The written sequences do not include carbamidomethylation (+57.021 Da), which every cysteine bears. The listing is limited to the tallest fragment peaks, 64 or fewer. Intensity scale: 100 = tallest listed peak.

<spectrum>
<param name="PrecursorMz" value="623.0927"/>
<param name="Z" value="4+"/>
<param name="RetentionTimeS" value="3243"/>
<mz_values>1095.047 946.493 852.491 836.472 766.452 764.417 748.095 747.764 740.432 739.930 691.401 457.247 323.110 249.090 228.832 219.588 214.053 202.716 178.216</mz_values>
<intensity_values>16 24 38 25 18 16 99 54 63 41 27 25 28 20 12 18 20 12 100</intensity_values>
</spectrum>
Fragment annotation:
m/z 748.095: y20^3 iso1
m/z 740.432: y14^2 iso1
m/z 747.764: y20^3
m/z 739.930: y14^2
m/z 852.491: y16^2
m/z 691.401: y13^2
m/z 457.247: y4
m/z 249.090: b2
m/z 766.452: y7
ID: TM[+15.9949]PPTK[+114.0429]PQPPARPPPPVLPANR
Estimated confidence: 90%
Molecular formula: C111H181N33O30S; Calculated mass: 2488.3373 Da; Matched intensity: 59%; Protein match: Programmed cell death 6-interacting protein (PDCD6IP, Q8WUM4); Residues: 746-767; Organism: Homo sapiens

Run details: The sample derives from Homo sapiens. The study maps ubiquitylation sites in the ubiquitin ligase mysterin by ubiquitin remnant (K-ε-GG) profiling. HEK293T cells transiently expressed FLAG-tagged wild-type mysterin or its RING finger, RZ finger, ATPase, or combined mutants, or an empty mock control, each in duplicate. The sample: strain: HEK293T; material: cells; genotype: mysterin ATPase mutant (K2426A/K2775A) overexpression; extract: K-ε-GG ubiquitin remnant peptide enrichment. Digestion enzyme: trypsin. Acquisition: HCD on Orbitrap Fusion Lumos.